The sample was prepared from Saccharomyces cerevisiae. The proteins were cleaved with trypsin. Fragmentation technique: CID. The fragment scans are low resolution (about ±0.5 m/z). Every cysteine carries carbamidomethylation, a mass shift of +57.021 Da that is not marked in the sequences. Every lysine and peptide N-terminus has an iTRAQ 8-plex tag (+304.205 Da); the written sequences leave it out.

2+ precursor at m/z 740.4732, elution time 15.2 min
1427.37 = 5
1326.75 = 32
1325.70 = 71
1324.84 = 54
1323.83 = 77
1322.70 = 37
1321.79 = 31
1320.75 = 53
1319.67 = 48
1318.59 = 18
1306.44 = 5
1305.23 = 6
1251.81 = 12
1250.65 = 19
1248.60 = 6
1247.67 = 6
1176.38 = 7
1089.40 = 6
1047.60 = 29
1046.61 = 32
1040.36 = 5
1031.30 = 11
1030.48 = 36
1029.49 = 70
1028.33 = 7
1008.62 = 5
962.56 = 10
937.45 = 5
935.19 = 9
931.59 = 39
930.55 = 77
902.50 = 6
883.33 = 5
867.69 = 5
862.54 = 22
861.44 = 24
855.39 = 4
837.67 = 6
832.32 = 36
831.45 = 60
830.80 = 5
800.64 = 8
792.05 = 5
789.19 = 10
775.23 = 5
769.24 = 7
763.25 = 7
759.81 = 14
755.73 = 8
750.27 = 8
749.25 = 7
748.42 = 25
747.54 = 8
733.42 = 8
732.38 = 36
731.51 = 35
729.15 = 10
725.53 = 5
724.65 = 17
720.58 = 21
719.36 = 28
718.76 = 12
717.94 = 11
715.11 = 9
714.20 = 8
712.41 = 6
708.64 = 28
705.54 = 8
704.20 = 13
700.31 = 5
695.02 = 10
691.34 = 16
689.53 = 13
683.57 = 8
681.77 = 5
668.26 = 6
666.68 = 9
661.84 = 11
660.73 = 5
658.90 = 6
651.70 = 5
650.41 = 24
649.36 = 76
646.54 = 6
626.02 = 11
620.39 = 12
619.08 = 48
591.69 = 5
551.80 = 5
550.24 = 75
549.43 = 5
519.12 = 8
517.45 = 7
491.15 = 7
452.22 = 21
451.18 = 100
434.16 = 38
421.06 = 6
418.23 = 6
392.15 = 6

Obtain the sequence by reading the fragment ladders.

The precursor, m/z 740.4732 with charge state 2+, has neutral mass 1478.932 Da.

y series (read from the C-terminus; start 19.018, water plus a proton):
y1 451.18: +432.16 = K(+304.21)
y2 550.24: +99.06 = V
y3 649.36: +99.12 = V
y4 748.42: +99.06 = V
y5 861.44: +113.02 = L/I
y7 1046.61: +185.17 = perhaps A + N, or G + Q (order unknown)
From the last y ion to the whole peptide (MH+): 433.33 = E with the terminal +304.21

Stepping through the b ions from the N-terminus, beginning from a proton (1.007):
b1 434.16: +433.15 = E with the terminal +304.21
b2 491.15: +56.99 = G
b4 732.38: +241.23 = perhaps L/I + Q (order unknown)
b5 831.45: +99.07 = V
b6 930.55: +99.10 = V
b7 1029.49: +98.94 = V
From the final b ion to the full peptide (MH+, water subtracted): 432.44 = K(+304.21)

The complement of y 861.44 lies 128.36 from b 491.15: Q

The peptide in the match is EGQIVVVK, at 1478.928 Da by calculation. Note that the steps do not separate L from I.

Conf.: very strong
Annotated peaks: b1 434.16, y1 451.18, y1 M+1 452.22, b2 491.15, y2 550.24, y3 649.36, y3 M+1 650.41, parent-H2O(2+) 731.51, b4 732.38, b4 M+1 733.42, y4 748.42, y4 M+1 749.25, b5 831.45, b5 M+1 832.32, y5 861.44, a6 902.50, b6 930.55, b6 M+1 931.59, b7 1029.49, b7 M+1 1030.48, y7 1046.61